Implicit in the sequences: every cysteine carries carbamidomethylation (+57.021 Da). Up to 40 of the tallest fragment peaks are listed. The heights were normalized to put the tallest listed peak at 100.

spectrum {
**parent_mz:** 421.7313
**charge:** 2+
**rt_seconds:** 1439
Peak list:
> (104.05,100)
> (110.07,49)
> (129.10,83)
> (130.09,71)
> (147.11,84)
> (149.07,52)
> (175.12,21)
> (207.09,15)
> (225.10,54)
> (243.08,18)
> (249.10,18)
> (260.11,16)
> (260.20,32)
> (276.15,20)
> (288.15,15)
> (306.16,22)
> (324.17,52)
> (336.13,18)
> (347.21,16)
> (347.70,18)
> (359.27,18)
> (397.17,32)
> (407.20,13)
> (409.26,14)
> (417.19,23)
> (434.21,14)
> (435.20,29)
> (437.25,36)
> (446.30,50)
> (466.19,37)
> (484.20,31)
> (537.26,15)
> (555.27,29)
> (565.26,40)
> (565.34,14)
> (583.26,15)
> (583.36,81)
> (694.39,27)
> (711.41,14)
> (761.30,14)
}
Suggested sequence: MQHSVIK
Confidence: secure, 99%
PTMs: none; Precursor mass error: +0.0 ppm; Explained intensity: 80%; Residues whose order the peaks leave open: none
Fragment matches:
104.05: M immonium
110.07: H immonium
129.10: y1-H2O
130.09: y1-NH3
147.11: y1
207.09: internal HS-H2O
225.10: internal HS
243.08: b2-NH3
260.11: b2
260.20: y2
306.16: internal HSV-H2O
324.17: internal HSV
347.21: y6-H2O^2
347.70: y6-NH3^2
359.27: y3
397.17: b3
437.25: internal HSVI
446.30: y4
466.19: b4-H2O
484.20: b4
555.27: a5
565.26: b5-H2O
565.34: y5-H2O
583.26: b5
583.36: y5
694.39: y6-NH3
711.41: y6

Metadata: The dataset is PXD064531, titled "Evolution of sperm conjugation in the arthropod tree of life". Experimental condition: organism: Cuerna striata; material: spermatostyles (pooled from several males); extract: SDS-PAGE gel slice, in-gel tryptic digest; fraction: gel slice 3. Protein cleavage by trypsin. Analysis was carried out on Orbitrap Fusion Lumos.